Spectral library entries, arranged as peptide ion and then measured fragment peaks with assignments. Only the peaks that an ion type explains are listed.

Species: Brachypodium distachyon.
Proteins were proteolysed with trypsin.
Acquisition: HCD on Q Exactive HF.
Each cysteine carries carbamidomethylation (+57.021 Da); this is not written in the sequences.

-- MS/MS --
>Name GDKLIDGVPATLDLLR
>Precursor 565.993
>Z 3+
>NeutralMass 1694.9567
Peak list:
141.102 = 0.69 <PA-CO internal>
169.097 = 0.72 <PA internal>
175.119 = 0.36 <y1>
187.144 = 0.17 <TL-CO internal>
199.108 = 0.10 <b4-NH3++>
215.139 = 0.09 <TL internal>
244.129 = 0.10 <DK internal>
252.134 = 0.10 <PAT-H2O internal>
270.144 = 0.24 <PAT internal>
283.140 = 0.11 <b3-H2O>
301.151 = 0.12 <b3>
396.223 = 0.08 <b4-H2O>
401.286 = 0.39 <y3>
414.235 = 0.25 <b4>
440.767 = 0.33 <y8-H2O++>
449.771 = 0.47 <y8++>
498.257 = 0.12 <PATLD internal>
516.314 = 0.62 <y4>
527.319 = 0.23 <b5>
629.394 = 0.37 <y5>
642.348 = 0.12 <b6>
699.365 = 0.28 <b7>
730.445 = 1.00 <y6>
783.469 = 0.11 <y7-H2O>
798.437 = 0.34 <b8>
801.483 = 0.62 <y7>
880.523 = 0.12 <y8-H2O>
898.534 = 0.91 <y8>
Match probability: 99%

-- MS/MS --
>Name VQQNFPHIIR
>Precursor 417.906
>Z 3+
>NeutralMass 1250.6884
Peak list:
110.072 = 0.30 <imm H>
112.087 = 0.10 <imm R-NH3>
120.081 = 0.88 <imm F>
158.092 = 0.11 <y1-NH3>
175.119 = 1.00 <y1>
288.203 = 0.15 <y2>
318.204 = 0.14 <y5++>
401.286 = 0.15 <y3>
521.322 = 0.15 <y4-NH3>
538.347 = 0.10 <y4>
635.399 = 0.39 <y5>
Match probability: 99%

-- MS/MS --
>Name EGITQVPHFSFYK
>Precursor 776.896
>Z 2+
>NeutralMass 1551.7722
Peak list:
110.072 = 0.06 <imm H>
120.081 = 0.12 <imm F>
129.102 = 0.24 <y1-H2O>
130.086 = 0.12 <y1-NH3>
136.076 = 0.13 <imm Y>
143.118 = 0.04 <GI-CO internal>
147.113 = 0.20 <y1>
169.060 = 0.06 <b2-H2O>
171.113 = 0.04 <GI internal>
187.071 = 0.27 <b2>
197.128 = 0.07 <VP internal>
200.139 = 0.07 <QV-CO internal>
212.103 = 0.05 <TQ-H2O internal>
215.139 = 0.07 <IT internal>
228.134 = 0.08 <QV internal>
230.113 = 0.36 <TQ internal>
235.119 = 0.14 <PH internal>
272.160 = 0.09 <a3>
282.144 = 0.09 <b3-H2O>
300.155 = 0.13 <b3>
310.176 = 0.12 <y2>
329.180 = 0.07 <TQV internal>
382.188 = 0.06 <PHF internal>
383.191 = 0.25 <b4-H2O>
400.220 = 0.05 <GITQ internal>
401.204 = 0.07 <b4>
457.243 = 0.05 <y3>
469.220 = 0.04 <PHFS internal>
511.248 = 0.11 <b5-H2O>
529.260 = 0.08 <b5>
544.277 = 0.12 <y4>
610.313 = 0.07 <b6-H2O>
611.307 = 0.04 <b6-NH3>
616.286 = 0.08 <PHFSF internal>
628.331 = 0.05 <b6>
691.340 = 0.16 <y5>
768.386 = 0.04 <precursor-NH3++>
828.403 = 0.13 <y6>
925.458 = 1.00 <y7>
1024.526 = 0.19 <y8>
1135.550 = 0.06 <y9-NH3>
1152.578 = 0.06 <y9>
1253.628 = 0.14 <y10>
Match probability: 99%

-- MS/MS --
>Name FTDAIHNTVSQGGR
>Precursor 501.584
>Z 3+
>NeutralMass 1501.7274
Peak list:
110.072 = 0.28 <imm H>
112.088 = 0.04 <imm R-NH3>
120.081 = 1.00 <imm F>
158.093 = 0.05 <y1-NH3>
159.077 = 0.04 <DA-CO internal>
175.119 = 0.33 <y1>
186.089 = 0.04 <QG internal>
187.071 = 0.03 <DA internal>
189.087 = 0.05 <TD-CO internal>
217.082 = 0.08 <TD internal>
221.129 = 0.20 <a2>
249.123 = 0.07 <b2>
252.109 = 0.05 <HN internal>
272.135 = 0.04 <y3-NH3>
288.119 = 0.07 <TDA internal>
289.162 = 0.04 <y3>
417.221 = 0.04 <y4>
437.217 = 0.04 <DAIH internal>
469.236 = 0.04 <y9-H2O++>
469.728 = 0.03 <y9-NH3++>
478.240 = 0.14 <y9++>
504.252 = 0.20 <y5>
603.324 = 0.06 <y6>
627.815 = 0.05 <y12++>
678.337 = 0.06 <y13++>
704.372 = 0.11 <y7>
801.398 = 0.04 <y8-NH3>
818.411 = 0.18 <y8>
955.468 = 0.09 <y9>
Match probability: 99%

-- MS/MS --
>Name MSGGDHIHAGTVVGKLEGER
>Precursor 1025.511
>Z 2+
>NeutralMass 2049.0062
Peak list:
110.072 = 0.11 <imm H>
173.128 = 0.08 <TV-CO internal>
175.119 = 0.43 <y1>
201.123 = 0.11 <TV internal>
251.151 = 0.09 <HI internal>
361.183 = 0.31 <y3>
490.227 = 0.11 <y4>
557.213 = 0.19 <a6>
585.208 = 0.63 <b6>
603.311 = 0.11 <y5>
670.299 = 0.34 <a7>
676.872 = 0.11 <y13++>
680.289 = 0.11 <b7-H2O>
698.292 = 0.80 <b7>
731.406 = 0.06 <y6>
788.427 = 0.19 <y7>
801.942 = 0.44 <y15++>
807.363 = 0.15 <a8>
835.352 = 0.40 <b8>
878.398 = 0.11 <a9>
906.384 = 0.26 <b9>
916.469 = 0.09 <y18++>
986.552 = 0.10 <y9>
1016.507 = 0.36 <precursor-H2O++>
1144.633 = 0.58 <y11>
1215.669 = 0.55 <y12>
1335.697 = 0.06 <y13-NH3>
1352.728 = 1.00 <y13>
1465.804 = 0.20 <y14>
1689.852 = 0.06 <b17>
Match probability: 99%

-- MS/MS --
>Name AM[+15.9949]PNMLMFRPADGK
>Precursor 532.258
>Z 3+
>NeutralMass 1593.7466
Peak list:
120.081 = 0.25 <imm F>
129.102 = 0.97 <y1-H2O>
130.087 = 0.57 <y1-NH3>
147.113 = 0.79 <y1>
155.081 = 0.24 <b2-CH4SO>
186.124 = 0.21 <y2-H2O>
204.134 = 1.00 <y2>
219.079 = 0.54 <b2>
319.159 = 0.13 <y3>
487.248 = 0.24 <y5>
688.837 = 0.22 <y12++>
790.423 = 0.38 <y7>
921.468 = 0.54 <y8>
1034.534 = 0.31 <y9>
1165.602 = 0.36 <y10>
1279.625 = 0.13 <y11>
Match probability: 99%